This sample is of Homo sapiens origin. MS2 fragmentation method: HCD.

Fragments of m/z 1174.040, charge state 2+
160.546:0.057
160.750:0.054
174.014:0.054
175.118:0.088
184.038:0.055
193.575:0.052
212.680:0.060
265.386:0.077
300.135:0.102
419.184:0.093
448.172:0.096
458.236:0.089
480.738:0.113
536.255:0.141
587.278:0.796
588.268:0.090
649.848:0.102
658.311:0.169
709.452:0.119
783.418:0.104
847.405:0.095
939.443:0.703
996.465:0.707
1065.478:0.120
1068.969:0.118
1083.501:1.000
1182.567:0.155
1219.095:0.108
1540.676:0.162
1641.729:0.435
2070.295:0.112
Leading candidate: VMSAFGLTDDQVSGPPSAPAEDR
Certainty: very strong, 99%
Chemical formula: C99H155N27O37S; Matched intensity: 75%; Bond coverage: 11 of 22; Taxon: Homo sapiens; Stretches of unproven order: V1-F5, G6-L7, D9-Q11, P15-S17, P19-A20, E21-D22
Explained peaks: 175.12 [y1] | 300.14 [b3-H2O] | 419.18 [y3] | 536.26 [b5] | 587.28 [y5] | 658.31 [y6] | 939.44 [y9] | 996.47 [y10] | 1065.48 [y11-H2O] | 1083.50 [y11] | 1182.57 [y12] | 1540.68 [y15] | 1641.73 [y16]